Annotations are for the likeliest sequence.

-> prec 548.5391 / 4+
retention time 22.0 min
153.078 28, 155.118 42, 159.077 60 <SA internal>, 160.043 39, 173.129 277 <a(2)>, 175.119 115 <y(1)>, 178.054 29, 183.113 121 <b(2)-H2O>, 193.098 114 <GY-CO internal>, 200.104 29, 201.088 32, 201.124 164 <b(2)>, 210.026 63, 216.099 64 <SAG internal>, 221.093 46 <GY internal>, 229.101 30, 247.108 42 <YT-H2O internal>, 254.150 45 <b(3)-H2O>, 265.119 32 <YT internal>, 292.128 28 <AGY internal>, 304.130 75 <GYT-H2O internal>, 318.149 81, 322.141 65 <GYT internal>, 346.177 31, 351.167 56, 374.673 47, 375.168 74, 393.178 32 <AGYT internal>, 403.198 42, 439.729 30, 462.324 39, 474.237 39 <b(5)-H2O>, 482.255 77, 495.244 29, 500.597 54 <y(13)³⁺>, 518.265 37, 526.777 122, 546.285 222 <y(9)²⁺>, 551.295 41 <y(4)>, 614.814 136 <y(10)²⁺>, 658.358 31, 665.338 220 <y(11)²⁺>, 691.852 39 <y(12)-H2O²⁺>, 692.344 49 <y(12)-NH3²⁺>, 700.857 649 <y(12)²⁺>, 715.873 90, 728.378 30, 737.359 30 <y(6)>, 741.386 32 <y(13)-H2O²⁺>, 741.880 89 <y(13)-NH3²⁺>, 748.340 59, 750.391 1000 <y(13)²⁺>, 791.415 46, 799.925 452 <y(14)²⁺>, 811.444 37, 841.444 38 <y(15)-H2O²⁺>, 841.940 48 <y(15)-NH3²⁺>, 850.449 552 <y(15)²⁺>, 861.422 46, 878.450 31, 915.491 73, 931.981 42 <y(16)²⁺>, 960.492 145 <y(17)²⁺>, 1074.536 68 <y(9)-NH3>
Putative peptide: LSAGYTVVATHPTRGEVYNR (99%)
Mods: none
Molecular formula: C96H151N29O30
Theoretical neutral mass: 2190.1182 Da
Precursor mass error: +4.2 ppm
Matched intensity: 79%
Bonds covered: 13 of 19
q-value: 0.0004
Protein match: OmpA-like domain-containing protein (NITINOP_1832, A0A0S4KR14)
Organism: Candidatus Nitrospira
Precursor neutral mass: 2190.127 Da
Stretches of unproven order: L1-S2, P12-R14, G15-E16, V17-N19

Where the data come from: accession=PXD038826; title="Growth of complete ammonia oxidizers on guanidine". Organism(s): Candidatus Nitrospira inopinata. The protein sample was treated with trypsin for digestion. How were the spectra acquired? On Q Exactive HF, using HCD.